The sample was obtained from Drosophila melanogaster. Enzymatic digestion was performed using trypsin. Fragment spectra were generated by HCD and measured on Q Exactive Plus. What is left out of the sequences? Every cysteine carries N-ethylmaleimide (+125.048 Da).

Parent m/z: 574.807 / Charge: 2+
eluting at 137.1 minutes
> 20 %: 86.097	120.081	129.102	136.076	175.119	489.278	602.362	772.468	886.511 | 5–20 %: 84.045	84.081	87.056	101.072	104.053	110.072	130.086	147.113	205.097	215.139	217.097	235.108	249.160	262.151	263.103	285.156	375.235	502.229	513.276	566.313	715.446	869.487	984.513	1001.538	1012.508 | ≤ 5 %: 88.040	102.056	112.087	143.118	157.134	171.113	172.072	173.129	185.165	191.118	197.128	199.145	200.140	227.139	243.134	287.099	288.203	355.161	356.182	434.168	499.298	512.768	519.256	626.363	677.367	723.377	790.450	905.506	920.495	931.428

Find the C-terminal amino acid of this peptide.
R, arginine.

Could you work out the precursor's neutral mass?
The m/z less the proton mass (1.00728), all multiplied by 2, is 1147.599 Da.

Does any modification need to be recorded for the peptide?
The answer is no.

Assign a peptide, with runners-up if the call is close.
1. FDNGLLNSIR (prob. 0.99)

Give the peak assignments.
imm(L/I) at 86.097, imm(N) at 87.056, imm(D) at 88.040, imm(R-NH3) at 112.087, imm(F) at 120.081, internal GL-CO at 143.118, internal GL at 171.113, internal NG at 172.072, y1 at 175.119, a2 at 235.108, b2 at 263.103, internal NGL at 285.156, internal DNG at 287.099, y2 at 288.203, y3 at 375.235, b4 at 434.168, y4 at 489.278, y5 at 602.362, y6 at 715.446, y7 at 772.468, y8-NH3 at 869.487, y8 at 886.511, y9-NH3 at 984.513, y9 at 1001.538

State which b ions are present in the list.
b2 and b4.